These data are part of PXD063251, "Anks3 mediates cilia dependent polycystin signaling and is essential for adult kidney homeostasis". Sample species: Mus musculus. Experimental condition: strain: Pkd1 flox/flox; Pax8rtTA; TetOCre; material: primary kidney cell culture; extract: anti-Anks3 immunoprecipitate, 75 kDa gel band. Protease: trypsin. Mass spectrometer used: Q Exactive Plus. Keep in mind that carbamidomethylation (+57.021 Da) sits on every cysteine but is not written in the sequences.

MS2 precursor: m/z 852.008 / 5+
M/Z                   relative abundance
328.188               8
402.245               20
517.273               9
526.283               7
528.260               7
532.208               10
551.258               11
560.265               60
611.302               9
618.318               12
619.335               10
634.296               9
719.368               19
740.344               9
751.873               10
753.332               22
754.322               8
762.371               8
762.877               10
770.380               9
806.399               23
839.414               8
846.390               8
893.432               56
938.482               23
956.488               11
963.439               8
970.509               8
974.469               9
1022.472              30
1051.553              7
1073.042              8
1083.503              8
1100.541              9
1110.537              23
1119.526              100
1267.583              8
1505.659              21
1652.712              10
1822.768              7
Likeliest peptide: VVEPSETLTIVSETPTEVHPEPSPSTMDFPESSTTDVQR
Chance of being right: 0.90
Alternative assignments: n/a
Modifications: none
Explained intensity: 61%
Bond coverage: 10 of 38
Species: Mus musculus
Neutral mass: 4255.004 Da
Annotation: {"y(3)+": 402.245, "y(4)+": 517.273, "y(5)+": 618.318, "y(6)+": 719.368, "y(7)+": 806.399, "y(8)+": 893.432, "y(9)+": 1022.472, "y(10)+": 1119.526, "y(10)++": 560.265, "b(3)+": 328.188, "b(9)+": 956.488, "y(10)-H2O++": 551.258, "b(9)-H2O+": 938.482, "b(10)-H2O+": 1051.553, "int PSTMD": 532.208}